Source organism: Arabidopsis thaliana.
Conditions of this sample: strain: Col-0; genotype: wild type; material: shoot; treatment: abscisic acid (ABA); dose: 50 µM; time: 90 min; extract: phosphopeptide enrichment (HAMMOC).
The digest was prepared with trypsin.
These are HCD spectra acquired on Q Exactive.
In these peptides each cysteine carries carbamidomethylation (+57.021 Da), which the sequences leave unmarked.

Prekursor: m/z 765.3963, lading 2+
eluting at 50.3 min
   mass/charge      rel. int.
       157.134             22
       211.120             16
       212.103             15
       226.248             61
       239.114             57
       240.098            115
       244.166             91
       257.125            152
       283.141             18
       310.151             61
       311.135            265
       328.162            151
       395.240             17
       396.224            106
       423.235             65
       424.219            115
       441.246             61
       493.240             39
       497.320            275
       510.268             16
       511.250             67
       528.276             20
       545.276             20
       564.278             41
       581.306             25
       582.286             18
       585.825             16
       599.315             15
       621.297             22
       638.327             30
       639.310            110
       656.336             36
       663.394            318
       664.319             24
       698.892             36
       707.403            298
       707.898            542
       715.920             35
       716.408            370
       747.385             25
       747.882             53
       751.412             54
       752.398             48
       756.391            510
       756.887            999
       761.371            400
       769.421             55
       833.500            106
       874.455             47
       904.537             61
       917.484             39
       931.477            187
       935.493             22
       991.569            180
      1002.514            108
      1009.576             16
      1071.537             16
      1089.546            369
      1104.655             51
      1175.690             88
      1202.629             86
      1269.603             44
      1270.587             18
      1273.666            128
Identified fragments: y2 +PK at 244.17 | y4 +PR at 497.32 | y5 +S(ph) at 664.32 | y6 +P at 761.37 | y7 +L at 874.46 | y8 +G at 931.48 | y9 +A at 1002.51 | y10 +S at 1089.55 | y10 2+ at 545.28 | y11 +I at 1202.63 | y12 +A at 1273.67 | b2 +QQ at 257.13 | b3 +A at 328.16 | b4 +I at 441.25 | b5 +S at 528.28 | b6 +A at 599.32 | b7 +G at 656.34 | b8 +L at 769.42 | y6-H3PO4 at 663.39 | y8-H3PO4 at 833.50 | y9-H3PO4 at 904.54 | y10-H3PO4 at 991.57 | y10-H2O at 1071.54 | y11-H3PO4 at 1104.66 | y12-H3PO4 at 1175.69 | b2-H2O at 239.11 | b2-NH3 at 240.10 | b3-H2O at 310.15 | b3-NH3 at 311.14 | b4-H2O at 423.24 | b4-NH3 at 424.22 | b5-H2O at 510.27 | b5-NH3 at 511.25 | b6-H2O at 581.31 | b6-NH3 at 582.29 | b7-H2O at 638.33 | b7-NH3 at 639.31 | b8-H2O at 751.41 | b8-NH3 at 752.40 | b10-H3PO4 at 935.49 | b12-NH3 at 1269.60 | precursor-H3PO4 2+ at 716.41 | precursor-H2O 2+ at 756.39 | precursor-NH3 2+ at 756.89
Proposed peptide: QQAISAGLPS(ph)PRPK (99%)
Formula: C63H109N20O22P
Theoretical neutral mass: 1528.7763 Da
Precursor error: +1.1 ppm
Share of listed intensity explained: 81%
Residues whose order the peaks leave open: P11-R12, P13-K14